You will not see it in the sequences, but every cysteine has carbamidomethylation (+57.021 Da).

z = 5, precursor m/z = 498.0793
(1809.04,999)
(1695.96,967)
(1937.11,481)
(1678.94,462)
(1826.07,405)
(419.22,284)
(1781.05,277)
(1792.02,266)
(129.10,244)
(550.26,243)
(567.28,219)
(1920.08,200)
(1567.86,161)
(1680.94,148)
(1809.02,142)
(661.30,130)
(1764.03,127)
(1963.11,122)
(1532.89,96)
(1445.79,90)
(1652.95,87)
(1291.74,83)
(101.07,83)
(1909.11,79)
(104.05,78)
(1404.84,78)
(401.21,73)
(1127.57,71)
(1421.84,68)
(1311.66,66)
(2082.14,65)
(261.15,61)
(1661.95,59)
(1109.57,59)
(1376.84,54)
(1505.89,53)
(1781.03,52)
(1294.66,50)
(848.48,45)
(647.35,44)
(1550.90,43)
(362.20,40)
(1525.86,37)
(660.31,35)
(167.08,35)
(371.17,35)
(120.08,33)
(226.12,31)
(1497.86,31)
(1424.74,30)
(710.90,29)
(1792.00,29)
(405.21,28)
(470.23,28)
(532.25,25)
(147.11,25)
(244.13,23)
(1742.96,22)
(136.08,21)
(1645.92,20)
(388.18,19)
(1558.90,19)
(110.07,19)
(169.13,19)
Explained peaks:
| m/z | ion |
|---|---|
| 147.11 | y_1 |
| 261.15 | y_2 |
| 362.20 | y_3 |
| 419.22 | y_4 |
| 550.26 | y_5 |
| 2082.14 | y_19 |
| 405.21 | b_3 |
| 1525.86 | b_13 |
| 1695.96 | b_15 |
| 848.48 | b_15^2+ |
| 1809.04 | b_16 |
| 1937.11 | b_17 |
| 129.10 | y_1-H2O |
| 244.13 | y_2-NH3 |
| 401.21 | y_4-H2O |
| 532.25 | y_5-H2O |
| 660.31 | y_6-H2O |
| 661.30 | y_6-NH3 |
| 388.18 | b_3-NH3 |
| 1678.94 | b_15-NH3 |
| 1792.02 | b_16-NH3 |
| 1920.08 | b_17-NH3 |
| 1497.86 | a_13 |
| 1781.05 | a_16 |
| 1909.11 | a_17 |
| 101.07 | imm Q |
| 104.05 | imm M |
| 120.08 | imm F |
Best candidate: KFEPGKLREGRNIIGLQMGTNK (prob. 0.90)
Modifications: none | Calculated mass: 2485.3587 Da | Mass error: +0.6 ppm | Share of listed intensity explained: 66% | Source protein: Calponin-1 (CNN1, P51911) | Position in protein: 151-172 | Order not shown by the fragments: K1-E3, P4-I13, I14-G15

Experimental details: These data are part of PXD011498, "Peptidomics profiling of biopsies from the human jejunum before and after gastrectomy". The sample derives from Homo sapiens. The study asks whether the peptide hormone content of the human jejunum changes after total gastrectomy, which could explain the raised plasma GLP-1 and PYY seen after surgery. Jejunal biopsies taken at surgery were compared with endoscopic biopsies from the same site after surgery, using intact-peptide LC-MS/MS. No protease digestion was performed before the peptides were measured. Measured on Q Exactive.